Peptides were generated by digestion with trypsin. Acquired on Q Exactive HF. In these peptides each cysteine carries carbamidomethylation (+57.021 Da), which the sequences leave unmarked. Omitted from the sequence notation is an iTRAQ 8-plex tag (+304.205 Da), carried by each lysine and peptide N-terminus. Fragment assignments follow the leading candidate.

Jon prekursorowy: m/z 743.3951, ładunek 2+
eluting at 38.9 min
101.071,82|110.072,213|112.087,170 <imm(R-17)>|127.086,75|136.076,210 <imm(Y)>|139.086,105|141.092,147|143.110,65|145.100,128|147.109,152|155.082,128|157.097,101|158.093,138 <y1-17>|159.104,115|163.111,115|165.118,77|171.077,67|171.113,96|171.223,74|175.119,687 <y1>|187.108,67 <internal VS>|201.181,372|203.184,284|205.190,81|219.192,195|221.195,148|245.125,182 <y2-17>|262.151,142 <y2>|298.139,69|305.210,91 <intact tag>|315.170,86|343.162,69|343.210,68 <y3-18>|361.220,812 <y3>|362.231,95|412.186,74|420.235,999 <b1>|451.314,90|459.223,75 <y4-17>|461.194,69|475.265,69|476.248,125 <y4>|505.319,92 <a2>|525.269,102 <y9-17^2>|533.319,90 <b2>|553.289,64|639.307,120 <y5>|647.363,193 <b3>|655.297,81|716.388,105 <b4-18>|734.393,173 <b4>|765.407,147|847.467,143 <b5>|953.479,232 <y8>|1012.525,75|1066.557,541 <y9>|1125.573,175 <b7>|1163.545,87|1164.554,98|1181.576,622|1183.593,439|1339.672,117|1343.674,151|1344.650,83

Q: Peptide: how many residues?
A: 10 residues long.

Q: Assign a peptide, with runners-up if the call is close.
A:
  DINSLYDVSR, 0.99